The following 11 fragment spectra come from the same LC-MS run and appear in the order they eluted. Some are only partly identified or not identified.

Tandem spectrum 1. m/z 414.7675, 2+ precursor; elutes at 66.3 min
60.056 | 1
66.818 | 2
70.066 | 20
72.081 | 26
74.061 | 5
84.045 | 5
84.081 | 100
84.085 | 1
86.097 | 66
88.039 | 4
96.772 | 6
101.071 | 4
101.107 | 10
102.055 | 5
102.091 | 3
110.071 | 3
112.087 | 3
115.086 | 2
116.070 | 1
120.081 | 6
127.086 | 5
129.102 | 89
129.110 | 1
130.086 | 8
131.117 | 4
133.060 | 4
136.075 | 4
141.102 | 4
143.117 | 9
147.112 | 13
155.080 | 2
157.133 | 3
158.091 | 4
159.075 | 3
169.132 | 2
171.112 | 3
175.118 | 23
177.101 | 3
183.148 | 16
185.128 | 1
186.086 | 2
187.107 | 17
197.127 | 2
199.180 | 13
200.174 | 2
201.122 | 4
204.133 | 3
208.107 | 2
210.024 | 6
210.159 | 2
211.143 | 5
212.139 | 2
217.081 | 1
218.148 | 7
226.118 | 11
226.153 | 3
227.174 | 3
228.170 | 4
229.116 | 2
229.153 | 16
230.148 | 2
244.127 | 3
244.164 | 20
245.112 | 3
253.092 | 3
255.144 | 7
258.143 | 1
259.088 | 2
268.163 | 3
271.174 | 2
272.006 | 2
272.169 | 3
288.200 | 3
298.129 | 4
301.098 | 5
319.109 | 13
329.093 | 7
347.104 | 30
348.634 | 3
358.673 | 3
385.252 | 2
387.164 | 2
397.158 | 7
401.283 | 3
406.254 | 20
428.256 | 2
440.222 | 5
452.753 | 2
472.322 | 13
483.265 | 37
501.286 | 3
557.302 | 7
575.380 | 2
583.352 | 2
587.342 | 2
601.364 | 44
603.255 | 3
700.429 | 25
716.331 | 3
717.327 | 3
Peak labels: {"y1": 175.118, "y2": 288.200, "y3": 401.283, "y4": 472.322, "y5": 601.364, "y6": 700.429, "b2": 228.170, "b4": 428.256, "b5^2": 271.174, "y1-17": 158.091, "y5-18": 583.352, "b2-18": 210.159, "b2-17": 211.143, "a1": 101.107, "a2": 200.174, "parent-17^2": 406.254, "Imm-V": 72.081, "Imm-E-18": 84.045, "Imm-K-17": 84.081, "Imm-L/I": 86.097, "Imm-E": 102.055, "Imm-R-17": 112.087}
Best match: KVEAIIR
Match confidence: very high, 99%
Not ruled out: none in contention

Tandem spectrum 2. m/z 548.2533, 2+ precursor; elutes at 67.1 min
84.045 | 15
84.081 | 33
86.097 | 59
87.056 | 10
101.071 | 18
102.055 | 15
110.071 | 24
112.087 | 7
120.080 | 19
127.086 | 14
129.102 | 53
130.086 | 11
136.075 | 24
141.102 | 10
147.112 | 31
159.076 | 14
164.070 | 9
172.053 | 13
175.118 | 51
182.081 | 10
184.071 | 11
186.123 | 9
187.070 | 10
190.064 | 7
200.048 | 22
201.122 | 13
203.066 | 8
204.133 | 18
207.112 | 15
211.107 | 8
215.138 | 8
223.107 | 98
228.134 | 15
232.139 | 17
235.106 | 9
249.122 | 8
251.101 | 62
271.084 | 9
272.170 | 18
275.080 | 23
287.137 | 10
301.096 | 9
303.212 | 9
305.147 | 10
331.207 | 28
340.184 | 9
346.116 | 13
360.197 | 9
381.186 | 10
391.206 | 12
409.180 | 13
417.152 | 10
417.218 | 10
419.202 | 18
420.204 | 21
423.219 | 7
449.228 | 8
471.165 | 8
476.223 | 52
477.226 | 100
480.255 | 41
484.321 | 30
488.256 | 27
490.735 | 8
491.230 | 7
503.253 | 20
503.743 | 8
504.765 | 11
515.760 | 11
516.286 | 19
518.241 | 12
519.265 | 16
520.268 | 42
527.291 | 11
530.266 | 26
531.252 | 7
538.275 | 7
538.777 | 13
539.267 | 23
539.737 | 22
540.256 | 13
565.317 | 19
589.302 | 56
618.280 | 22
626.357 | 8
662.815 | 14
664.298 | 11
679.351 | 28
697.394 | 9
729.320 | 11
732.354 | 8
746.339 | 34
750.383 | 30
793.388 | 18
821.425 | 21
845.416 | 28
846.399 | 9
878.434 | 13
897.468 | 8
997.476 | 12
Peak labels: {"y1": 175.118, "y3": 417.218, "y4": 516.286, "y5": 679.351, "y5^2": 340.184, "y6": 750.383, "y7": 821.425, "y8": 878.434, "b2": 275.080, "b3": 346.116, "b4": 417.152, "a1": 190.064, "parent-17^2": 539.737, "Imm-Q-17": 84.045, "Imm-N": 87.056, "Imm-Q": 101.071, "Imm-R-17": 112.087, "Imm-Y": 136.075}
Best match: (cam)-C(cam)GAAYVNQR
Match confidence: low, 40%
Not ruled out: none of these - low, 60%

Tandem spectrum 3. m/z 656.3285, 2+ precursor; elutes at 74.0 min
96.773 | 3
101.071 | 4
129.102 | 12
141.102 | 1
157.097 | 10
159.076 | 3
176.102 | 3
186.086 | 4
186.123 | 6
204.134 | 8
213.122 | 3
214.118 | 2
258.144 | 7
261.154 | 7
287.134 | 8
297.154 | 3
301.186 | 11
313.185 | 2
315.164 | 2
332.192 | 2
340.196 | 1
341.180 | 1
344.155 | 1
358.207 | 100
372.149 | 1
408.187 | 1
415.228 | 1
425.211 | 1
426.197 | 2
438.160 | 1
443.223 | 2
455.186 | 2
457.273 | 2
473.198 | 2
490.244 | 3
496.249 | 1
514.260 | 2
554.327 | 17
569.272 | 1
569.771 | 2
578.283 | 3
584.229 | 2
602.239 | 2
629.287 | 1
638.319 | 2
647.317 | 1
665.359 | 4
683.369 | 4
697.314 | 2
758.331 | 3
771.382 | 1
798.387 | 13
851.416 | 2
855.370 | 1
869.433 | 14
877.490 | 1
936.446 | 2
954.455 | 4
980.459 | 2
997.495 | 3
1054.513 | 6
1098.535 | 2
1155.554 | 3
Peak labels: none made
Best match: unidentified

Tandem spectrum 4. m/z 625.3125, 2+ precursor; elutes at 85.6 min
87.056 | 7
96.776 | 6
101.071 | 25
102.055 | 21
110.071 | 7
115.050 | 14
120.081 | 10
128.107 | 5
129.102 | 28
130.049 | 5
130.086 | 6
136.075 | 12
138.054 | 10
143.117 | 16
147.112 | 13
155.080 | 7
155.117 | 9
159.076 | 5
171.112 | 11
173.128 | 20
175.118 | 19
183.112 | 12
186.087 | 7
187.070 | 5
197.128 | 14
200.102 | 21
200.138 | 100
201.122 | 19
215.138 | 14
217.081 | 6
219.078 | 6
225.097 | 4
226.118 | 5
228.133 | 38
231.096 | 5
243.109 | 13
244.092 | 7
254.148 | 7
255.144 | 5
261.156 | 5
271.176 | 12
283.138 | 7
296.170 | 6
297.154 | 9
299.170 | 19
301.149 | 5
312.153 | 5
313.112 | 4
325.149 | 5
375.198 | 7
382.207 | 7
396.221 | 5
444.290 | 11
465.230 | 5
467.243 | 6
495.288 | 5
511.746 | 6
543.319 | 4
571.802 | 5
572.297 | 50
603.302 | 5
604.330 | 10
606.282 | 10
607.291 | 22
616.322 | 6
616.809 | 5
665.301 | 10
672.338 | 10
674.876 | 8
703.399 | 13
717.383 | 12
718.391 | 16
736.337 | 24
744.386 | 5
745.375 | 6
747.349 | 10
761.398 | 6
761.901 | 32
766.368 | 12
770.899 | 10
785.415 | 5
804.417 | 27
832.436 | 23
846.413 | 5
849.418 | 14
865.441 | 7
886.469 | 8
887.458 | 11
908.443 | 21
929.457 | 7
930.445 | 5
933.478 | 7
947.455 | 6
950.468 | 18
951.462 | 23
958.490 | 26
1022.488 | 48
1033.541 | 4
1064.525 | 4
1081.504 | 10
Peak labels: {"y1": 175.118, "y4": 444.290, "y7": 717.383, "y8": 804.417, "y10": 1022.488, "y10^2": 511.746, "b2": 228.133, "b3": 299.170, "y9-64": 887.458, "y10-64": 958.490, "b4-64": 382.207, "a1": 101.071, "a2": 200.138, "a3": 271.176}
Best match: (cam)-AVAM(ox)SGTDGLVR
Match confidence: low, 60%
Not ruled out: none of these - low, 40%

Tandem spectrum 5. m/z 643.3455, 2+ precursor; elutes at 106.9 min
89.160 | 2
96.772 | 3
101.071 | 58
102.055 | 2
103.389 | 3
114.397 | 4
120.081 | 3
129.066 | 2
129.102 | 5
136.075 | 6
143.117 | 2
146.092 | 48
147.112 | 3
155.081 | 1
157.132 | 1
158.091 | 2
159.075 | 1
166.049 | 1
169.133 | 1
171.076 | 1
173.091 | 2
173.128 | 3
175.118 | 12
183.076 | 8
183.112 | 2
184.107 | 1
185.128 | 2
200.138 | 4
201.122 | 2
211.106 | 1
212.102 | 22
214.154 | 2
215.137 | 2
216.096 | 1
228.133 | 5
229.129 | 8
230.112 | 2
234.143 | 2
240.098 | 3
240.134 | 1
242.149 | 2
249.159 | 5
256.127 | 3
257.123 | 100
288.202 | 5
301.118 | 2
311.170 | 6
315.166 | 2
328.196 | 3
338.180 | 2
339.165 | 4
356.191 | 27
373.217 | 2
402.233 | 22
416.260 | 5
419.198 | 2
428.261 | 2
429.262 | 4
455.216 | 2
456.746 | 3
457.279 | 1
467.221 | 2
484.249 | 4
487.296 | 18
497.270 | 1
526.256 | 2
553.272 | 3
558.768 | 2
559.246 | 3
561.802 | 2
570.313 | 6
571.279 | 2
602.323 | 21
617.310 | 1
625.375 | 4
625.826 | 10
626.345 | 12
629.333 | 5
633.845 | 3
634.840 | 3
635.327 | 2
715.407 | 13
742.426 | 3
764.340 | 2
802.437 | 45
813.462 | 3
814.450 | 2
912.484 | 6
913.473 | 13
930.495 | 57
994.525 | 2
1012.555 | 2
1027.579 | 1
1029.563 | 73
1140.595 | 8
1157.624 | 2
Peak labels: none made
Best match: no confident match

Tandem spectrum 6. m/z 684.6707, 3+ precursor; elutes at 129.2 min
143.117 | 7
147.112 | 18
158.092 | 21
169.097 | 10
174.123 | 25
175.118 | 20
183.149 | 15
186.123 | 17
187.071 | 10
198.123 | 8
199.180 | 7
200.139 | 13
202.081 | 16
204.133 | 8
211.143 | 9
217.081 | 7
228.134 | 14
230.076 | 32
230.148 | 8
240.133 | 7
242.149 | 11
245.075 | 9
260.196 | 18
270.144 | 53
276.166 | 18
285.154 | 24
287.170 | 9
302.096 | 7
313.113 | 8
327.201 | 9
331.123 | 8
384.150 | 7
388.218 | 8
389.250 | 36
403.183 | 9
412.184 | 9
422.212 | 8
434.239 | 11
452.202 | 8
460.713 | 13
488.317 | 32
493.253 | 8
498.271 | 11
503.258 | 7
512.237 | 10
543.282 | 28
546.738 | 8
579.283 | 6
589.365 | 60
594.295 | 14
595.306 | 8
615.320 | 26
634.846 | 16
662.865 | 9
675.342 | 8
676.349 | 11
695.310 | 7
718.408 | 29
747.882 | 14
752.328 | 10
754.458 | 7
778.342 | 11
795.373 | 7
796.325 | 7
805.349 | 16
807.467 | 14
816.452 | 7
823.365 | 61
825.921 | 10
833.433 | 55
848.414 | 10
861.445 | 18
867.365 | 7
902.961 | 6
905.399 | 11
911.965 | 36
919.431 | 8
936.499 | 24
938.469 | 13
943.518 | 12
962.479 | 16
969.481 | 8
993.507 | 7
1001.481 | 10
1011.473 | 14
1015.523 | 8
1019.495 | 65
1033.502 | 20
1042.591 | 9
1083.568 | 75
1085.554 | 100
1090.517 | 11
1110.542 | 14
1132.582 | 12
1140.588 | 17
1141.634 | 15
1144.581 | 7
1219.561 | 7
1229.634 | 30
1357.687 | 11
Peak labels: {"y1": 175.118, "y2": 276.166, "y3": 389.250, "y4": 488.317, "y5": 589.365, "y6": 718.408, "y7": 833.433, "y8": 962.479, "y9": 1019.495, "y10": 1132.582, "y11": 1229.634, "y11^2": 615.320, "y13": 1357.687, "y14^2": 747.882, "y16^2": 825.921, "y17^2": 861.445, "y18^2": 911.965, "y19^2": 969.481, "b2": 230.076, "b3": 331.123, "b7": 695.310, "b8": 752.328, "b9": 823.365, "b9^2": 412.184, "b10^2": 460.713, "b11": 1033.502, "b12": 1090.517, "b13": 1219.561, "y1-17": 158.092, "y3-18^2": 186.123, "y9-18": 1001.481, "y18-18^2": 902.961, "b3-18": 313.113, "b4-18": 384.150, "b9-18": 805.349, "b9-18^2": 403.183, "a2": 202.081, "a9": 795.373, "int. AP": 169.097, "int. PL-28": 183.149, "int. GE": 187.071, "int. PL": 211.143, "int. DT": 217.081, "int. AGV": 228.134, "int. ED": 245.075, "int. GED": 302.096, "int. PLGED": 512.237}
Best match: (cam)-GDTAGVHGAPLGEDETVLTR
Match confidence: moderate, 70%
Not ruled out: GD(cam)TAGVHGAPLGEDETVLTR - very low, 15%; none of these - very low, 15%

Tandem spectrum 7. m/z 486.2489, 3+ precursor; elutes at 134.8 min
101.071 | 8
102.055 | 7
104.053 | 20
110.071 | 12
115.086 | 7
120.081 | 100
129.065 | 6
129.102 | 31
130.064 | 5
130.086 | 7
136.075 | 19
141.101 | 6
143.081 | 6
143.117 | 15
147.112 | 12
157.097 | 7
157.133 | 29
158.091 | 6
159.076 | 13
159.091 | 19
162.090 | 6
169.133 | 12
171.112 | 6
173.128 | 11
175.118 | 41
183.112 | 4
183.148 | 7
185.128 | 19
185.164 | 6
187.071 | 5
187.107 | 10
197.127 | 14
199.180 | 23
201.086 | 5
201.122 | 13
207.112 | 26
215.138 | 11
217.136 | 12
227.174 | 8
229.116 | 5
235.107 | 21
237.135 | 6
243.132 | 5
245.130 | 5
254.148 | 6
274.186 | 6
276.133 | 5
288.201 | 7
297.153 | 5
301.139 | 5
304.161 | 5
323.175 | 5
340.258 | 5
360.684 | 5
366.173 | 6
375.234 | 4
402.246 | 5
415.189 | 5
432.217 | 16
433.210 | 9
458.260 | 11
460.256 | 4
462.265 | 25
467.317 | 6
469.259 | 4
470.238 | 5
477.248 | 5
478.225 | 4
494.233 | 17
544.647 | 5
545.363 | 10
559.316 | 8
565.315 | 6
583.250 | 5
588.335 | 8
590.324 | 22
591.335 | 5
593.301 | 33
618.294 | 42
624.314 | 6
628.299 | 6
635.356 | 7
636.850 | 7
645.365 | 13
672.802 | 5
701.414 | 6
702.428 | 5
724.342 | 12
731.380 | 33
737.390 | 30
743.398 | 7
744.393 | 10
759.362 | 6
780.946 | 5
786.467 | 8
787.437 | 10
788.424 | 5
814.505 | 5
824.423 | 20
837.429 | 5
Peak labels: {"y1": 175.118, "y2": 304.161, "y3": 432.217, "y4": 618.294, "y5": 731.380, "b2": 237.135, "b3": 366.173, "b4": 494.233, "b5": 593.301, "b5^2": 297.153, "b6": 724.342, "b7": 837.429, "y1-17": 158.091, "y3-17": 415.189, "y4-17^2": 301.139, "Imm-Q": 101.071, "Imm-E": 102.055, "Imm-M": 104.053, "Imm-H": 110.071, "Imm-W": 159.091}
Best match: VHEQVMLWQER as its M+2 isotope
Match confidence: very high, 99%
Not ruled out: none in contention

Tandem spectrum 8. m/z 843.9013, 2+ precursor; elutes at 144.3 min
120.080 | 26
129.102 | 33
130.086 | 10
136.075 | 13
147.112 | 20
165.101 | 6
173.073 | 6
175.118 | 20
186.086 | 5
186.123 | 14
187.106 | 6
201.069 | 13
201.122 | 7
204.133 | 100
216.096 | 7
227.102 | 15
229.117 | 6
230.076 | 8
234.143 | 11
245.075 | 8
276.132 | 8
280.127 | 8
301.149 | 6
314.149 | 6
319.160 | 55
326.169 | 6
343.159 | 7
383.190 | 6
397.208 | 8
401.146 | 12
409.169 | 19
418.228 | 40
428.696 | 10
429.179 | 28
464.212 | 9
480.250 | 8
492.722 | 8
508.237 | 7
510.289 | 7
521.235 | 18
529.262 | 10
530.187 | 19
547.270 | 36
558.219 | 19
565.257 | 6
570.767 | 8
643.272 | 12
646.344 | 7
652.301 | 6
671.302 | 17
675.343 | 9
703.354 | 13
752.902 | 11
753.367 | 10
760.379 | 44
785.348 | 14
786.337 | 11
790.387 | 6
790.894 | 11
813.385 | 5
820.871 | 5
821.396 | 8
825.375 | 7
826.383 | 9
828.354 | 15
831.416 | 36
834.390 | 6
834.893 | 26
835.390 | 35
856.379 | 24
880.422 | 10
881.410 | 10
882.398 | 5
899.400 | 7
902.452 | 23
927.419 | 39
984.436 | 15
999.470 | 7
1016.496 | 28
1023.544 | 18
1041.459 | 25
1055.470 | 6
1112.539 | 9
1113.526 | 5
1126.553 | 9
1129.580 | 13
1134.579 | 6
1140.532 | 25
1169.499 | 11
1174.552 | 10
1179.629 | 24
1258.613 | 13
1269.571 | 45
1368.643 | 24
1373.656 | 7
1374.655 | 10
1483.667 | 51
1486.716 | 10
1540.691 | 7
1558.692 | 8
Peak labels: none made
Best match: unidentified

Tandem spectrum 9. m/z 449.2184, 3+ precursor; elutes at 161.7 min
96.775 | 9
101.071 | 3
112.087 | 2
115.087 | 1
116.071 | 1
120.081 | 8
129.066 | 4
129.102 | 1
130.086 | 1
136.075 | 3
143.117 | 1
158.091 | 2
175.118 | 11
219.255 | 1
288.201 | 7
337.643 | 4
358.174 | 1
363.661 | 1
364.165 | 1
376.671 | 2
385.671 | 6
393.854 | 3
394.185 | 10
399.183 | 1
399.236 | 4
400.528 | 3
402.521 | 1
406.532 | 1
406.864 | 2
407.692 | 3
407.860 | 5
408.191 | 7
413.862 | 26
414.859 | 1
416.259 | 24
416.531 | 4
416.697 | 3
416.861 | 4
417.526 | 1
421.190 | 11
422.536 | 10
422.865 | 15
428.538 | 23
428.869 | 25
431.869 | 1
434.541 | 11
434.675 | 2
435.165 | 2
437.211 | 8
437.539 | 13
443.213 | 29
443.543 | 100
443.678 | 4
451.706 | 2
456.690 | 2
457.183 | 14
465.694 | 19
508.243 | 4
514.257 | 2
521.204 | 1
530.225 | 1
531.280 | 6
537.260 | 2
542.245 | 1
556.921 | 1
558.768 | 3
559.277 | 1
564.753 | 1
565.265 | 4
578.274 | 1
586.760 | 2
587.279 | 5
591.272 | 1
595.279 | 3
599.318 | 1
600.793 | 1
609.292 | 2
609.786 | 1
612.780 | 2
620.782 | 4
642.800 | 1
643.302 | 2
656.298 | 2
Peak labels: {"y1": 175.118, "y2": 288.201, "y3": 416.259, "y7^2": 451.706, "y8^2": 508.243, "y9^2": 558.768, "y10^2": 609.292, "y10^3": 406.532, "y1-17": 158.091, "y3-17": 399.236, "a1": 101.071, "parent-18^3": 443.213, "parent-17^3": 443.543, "Imm-R-17": 112.087, "Imm-Y": 136.075, "y10^3 M+1": 406.864}
Best match: QTTLGYIDQLR with a calcium ion in place of two protons (+37.947 Da); the site is not settled
Match confidence: low, 55%
Not ruled out: none of these - low, 45%

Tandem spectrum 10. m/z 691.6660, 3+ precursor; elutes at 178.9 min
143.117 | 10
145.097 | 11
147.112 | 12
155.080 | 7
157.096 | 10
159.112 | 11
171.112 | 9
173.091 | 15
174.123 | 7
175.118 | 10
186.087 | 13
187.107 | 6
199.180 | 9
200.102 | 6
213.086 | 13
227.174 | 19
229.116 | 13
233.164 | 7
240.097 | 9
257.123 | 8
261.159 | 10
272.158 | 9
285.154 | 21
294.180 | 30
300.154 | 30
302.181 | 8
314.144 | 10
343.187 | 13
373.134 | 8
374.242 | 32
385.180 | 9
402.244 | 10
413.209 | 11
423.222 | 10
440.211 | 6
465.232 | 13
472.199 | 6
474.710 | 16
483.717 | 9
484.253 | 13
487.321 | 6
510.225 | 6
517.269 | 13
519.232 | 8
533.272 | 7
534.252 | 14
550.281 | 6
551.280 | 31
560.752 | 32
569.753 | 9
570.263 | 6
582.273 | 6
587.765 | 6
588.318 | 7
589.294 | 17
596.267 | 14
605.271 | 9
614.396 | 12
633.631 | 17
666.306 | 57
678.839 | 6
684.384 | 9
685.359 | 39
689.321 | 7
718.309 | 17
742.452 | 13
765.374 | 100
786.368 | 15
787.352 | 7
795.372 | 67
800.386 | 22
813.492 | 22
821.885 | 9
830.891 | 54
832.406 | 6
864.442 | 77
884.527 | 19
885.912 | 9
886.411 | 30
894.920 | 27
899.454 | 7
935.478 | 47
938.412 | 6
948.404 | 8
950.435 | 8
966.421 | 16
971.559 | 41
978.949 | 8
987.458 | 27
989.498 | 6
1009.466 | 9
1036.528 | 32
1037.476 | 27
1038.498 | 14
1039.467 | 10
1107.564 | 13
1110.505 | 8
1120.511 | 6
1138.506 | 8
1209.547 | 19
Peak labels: {"y1": 147.112, "y2": 294.180, "y3": 423.222, "y4": 551.280, "y5": 666.306, "y6": 765.374, "y7": 864.442, "y8": 935.478, "y9": 1036.528, "y10": 1107.564, "y14^2": 795.372, "y15^2": 830.891, "y16^2": 894.920, "y18^2": 987.458, "b2": 157.096, "b3": 285.154, "b4": 413.209, "b5": 484.253, "b7": 718.309, "b9": 966.421, "b11": 1138.506, "b12": 1209.547, "y4-18": 533.272, "y4-17": 534.252, "y14-18^2": 786.368, "y15-18^2": 821.885, "y16-18^2": 885.912, "y16-17^2": 886.411, "y17-17^2": 950.435, "y18-17^2": 978.949, "b9-18": 948.404, "int. AV-28": 143.117, "int. TA-28": 145.097, "int. TA-18": 155.080, "int. AV": 171.112, "int. TA": 173.091, "int. GQ": 186.087, "int. QA": 200.102, "int. QQ": 257.123, "int. TAV": 272.158, "int. GQQ": 314.144, "int. DQE": 373.134, "int. GQQA": 385.180, "int. VDQE": 472.199}
Best match: VGQQAPDFTATAVVDQEFK and a sodium ion in place of a proton (+21.982 Da), position not fixed by the fragments
Match confidence: high, 90%
Not ruled out: none in contention

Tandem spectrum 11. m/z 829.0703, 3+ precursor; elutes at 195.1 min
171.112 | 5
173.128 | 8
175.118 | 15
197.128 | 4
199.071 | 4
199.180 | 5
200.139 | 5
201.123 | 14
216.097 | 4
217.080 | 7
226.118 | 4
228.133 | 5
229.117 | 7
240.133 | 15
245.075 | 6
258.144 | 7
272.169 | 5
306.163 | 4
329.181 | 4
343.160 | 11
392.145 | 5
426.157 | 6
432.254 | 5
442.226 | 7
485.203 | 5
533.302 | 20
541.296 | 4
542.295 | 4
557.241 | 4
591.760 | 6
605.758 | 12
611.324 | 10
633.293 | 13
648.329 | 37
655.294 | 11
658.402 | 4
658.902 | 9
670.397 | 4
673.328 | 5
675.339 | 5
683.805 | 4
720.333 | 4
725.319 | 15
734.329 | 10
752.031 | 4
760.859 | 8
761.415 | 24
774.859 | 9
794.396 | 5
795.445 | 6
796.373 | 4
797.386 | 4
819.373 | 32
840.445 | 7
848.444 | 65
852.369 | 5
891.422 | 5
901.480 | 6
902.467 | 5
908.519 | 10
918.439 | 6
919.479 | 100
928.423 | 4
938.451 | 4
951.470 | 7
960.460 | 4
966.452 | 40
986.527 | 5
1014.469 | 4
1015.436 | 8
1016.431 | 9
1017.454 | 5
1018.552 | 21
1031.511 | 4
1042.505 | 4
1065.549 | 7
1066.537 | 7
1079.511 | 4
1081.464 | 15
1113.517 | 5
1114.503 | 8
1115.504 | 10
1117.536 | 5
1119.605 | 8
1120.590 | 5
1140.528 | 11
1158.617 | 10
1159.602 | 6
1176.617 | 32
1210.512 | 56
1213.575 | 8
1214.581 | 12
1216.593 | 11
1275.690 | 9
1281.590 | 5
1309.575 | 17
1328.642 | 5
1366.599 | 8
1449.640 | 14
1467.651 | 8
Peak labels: {"y1": 175.118, "y4": 432.254, "y5": 533.302, "y6": 648.329, "y7": 761.415, "y8": 848.444, "y9": 919.479, "y10": 1018.552, "y11": 1119.605, "y12": 1176.617, "y13": 1275.690, "b5": 633.293, "b6": 819.373, "b7": 966.452, "b8": 1081.464, "b9": 1210.512, "b9^2": 605.758, "b10": 1309.575, "b10^2": 655.294, "b11": 1366.599, "b11^2": 683.805, "b12": 1467.651, "b12^2": 734.329, "y9-18": 901.480, "y12-18": 1158.617, "y12-17": 1159.602, "y17-17^2": 918.439, "b12-18": 1449.640, "b12-18^2": 725.319, "b13-18^2": 774.859, "a7": 938.451, "a10": 1281.590, "int. VA": 171.112, "int. TV-28": 173.128, "int. ES-18": 199.071, "int. TV": 201.123, "int. ES": 217.080, "int. EV": 229.117, "int. VGT-18": 240.133, "int. N(deam)E": 245.075, "int. VGT": 258.144, "int. GTVA": 329.181, "int. FN(deam)E": 392.145}
Best match: RPESYWFN(deam)EVGTVASIDTSGIR
Match confidence: very high, 99%
Not ruled out: none in contention

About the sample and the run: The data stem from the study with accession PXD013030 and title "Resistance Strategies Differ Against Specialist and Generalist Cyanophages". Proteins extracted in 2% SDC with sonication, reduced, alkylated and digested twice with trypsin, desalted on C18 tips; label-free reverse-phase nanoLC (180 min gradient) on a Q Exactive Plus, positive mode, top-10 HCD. Proteolysis: trypsin. Fragmentation mode: HCD.